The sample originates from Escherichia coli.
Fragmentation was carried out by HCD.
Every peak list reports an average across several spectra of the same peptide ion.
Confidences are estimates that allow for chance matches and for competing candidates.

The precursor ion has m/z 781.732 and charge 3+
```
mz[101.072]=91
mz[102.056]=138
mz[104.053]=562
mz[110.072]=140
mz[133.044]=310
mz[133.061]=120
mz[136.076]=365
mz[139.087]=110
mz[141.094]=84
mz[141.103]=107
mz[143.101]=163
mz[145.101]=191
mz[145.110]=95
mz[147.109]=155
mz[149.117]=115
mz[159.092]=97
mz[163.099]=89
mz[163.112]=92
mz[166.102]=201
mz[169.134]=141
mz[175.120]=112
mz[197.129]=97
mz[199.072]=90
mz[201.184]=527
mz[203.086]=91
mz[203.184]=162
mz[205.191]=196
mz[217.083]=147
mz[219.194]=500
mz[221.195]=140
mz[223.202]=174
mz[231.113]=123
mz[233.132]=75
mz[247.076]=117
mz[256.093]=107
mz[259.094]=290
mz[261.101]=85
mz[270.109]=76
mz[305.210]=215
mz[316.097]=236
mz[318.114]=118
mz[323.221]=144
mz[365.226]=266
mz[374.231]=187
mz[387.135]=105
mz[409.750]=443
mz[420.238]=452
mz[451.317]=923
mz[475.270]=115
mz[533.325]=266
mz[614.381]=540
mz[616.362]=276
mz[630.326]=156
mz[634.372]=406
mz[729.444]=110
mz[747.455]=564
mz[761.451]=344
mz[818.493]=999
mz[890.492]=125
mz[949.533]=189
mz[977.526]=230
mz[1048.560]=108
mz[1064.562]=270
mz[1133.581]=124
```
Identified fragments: immonium E (102.056); immonium M (104.053); immonium C(cam) (133.044); immonium Y (136.076); internal SE-H2O (199.072); internal AM (203.086); internal SE (217.083); internal MD (247.076); whole tag (305.210); internal AMD (318.114); b1 (420.238); y1 (451.317); b2 (533.325); y2 (614.381); b3-H2O (616.362); b3 (634.372); b4-H2O (729.444); b4 (747.455); y3 (761.451); b5 (818.493); y4 (890.492); b6 (949.533); y5 (977.526); y6 (1048.560); b7 (1064.562)
ID: (+304.21)-DITLAMDC(+57.02)AASEFYK(+304.21)
ID confidence: 99%
Modified residues: an iTRAQ 8-plex tag on the N-terminus, carbamidomethylation on C8 and an iTRAQ 8-plex tag on K15 | Explained intensity: 55% | Cleavages seen: 13 of 14 | Protein: Enolase (eno, P0A6P9) | Residues: 240-254 | Taxon: Escherichia coli